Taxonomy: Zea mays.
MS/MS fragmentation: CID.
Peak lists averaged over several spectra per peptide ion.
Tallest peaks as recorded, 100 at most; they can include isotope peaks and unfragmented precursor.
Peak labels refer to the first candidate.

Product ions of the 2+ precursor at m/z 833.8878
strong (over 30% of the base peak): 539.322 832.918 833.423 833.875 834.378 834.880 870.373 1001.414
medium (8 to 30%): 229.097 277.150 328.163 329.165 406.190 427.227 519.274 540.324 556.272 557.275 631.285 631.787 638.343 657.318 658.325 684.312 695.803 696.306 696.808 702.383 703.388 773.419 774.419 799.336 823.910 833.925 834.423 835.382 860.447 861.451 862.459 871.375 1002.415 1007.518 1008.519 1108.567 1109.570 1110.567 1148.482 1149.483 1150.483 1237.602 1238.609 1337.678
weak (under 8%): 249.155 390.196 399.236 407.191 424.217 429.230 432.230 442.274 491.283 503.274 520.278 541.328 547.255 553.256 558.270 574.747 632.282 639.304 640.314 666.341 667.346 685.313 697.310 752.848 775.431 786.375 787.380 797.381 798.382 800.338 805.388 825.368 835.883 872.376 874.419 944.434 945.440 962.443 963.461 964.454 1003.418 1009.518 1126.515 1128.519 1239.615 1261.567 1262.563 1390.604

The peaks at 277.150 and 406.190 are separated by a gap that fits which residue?
Spacing 129.040 -> glutamate (E), residue mass 129.043.

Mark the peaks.
249.155 → a2+
277.150 → b2+
390.196 → internal-ELF
406.190 → b3+
407.191 → b3+ 13C
432.230 → y3+
491.283 → a4+
503.274 → internal-LELF
519.274 → b4+
547.255 → y4+
574.747 → y9++
631.285 → y10++
631.787 → y10++ 13C
632.282 → y10++ 13C2
638.343 → a5+
666.341 → b5+
667.346 → b5+ 13C
684.312 → y5+
685.313 → y5+ 13C
695.803 → y11++
696.306 → y11++ 13C
696.808 → y11++ 13C2
697.310 → y11++ 13C3
797.381 → b6+
799.336 → y6+
800.338 → y6+ 13C
825.368 → prec-NH3++
833.875 → prec++
834.378 → prec++ 13C
834.880 → prec++ 13C2
835.382 → prec++ 13C3
870.373 → y7+
871.375 → y7+ 13C
872.376 → y7+ 13C2
1001.414 → y8+
1002.415 → y8+ 13C
1003.418 → y8+ 13C2
1148.482 → y9+
1149.483 → y9+ 13C
1150.483 → y9+ 13C2
1261.567 → y10+
1262.563 → y10+ 13C
1390.604 → y11+

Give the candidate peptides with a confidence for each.
YLELFMADHDAWR (firm)

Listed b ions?
b2, b3, b4, b5 and b6.

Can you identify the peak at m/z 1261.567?
For m/z 1261.567, the assignment is y10+: the last 10 residues (LFMADHDAWR), charge 1+.